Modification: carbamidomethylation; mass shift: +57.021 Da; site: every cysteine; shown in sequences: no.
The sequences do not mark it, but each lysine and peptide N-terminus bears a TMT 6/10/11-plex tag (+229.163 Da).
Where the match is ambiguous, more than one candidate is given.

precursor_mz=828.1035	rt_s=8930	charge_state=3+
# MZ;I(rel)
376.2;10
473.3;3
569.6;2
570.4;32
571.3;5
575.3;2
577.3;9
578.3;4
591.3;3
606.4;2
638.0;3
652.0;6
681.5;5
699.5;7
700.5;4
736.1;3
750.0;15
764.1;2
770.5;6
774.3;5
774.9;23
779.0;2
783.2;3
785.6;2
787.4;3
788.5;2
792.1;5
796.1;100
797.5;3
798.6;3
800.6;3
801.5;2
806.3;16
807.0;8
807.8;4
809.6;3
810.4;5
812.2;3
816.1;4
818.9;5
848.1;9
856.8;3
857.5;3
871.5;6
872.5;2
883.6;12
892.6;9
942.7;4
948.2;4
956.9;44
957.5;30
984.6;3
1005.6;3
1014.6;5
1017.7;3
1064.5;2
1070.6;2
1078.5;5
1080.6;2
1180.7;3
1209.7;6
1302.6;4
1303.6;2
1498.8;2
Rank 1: QWHQEGCFPVLTAEPPK, near certain, 99%
Modifications: only the fixed ones
Elemental formula: C108[13C]8H174N26[15N]2O30S
Mass error: +0.3 ppm
Cleavages seen: 8 of 16
Order not fixed by the main ion series: Q1-F8, P9-V10
Matched peaks:
y1+: 376.2
y2+: 473.3
y3+: 570.4
y3+ isotope: 571.3
b8++: 652.0
y4+: 699.5
b10++: 750.0
y5+: 770.5
b11++: 806.3
b12-H2O++: 848.1
b12++: 856.8
y6+: 871.5
y6+ isotope: 872.5
b13-H2O++: 883.6
b13++ or y14-H2O++: 892.6
b14++: 956.9
y7+: 984.6
b15++: 1005.6
y9+: 1180.7
b8+: 1302.6
b8+ isotope: 1303.6
b10+: 1498.8

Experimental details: The sample originates from Mus musculus. The protease used was trypsin. MS instrument: Orbitrap Fusion Lumos | fragmentation: CID. Fragment m/z values are accurate only to about 0.5.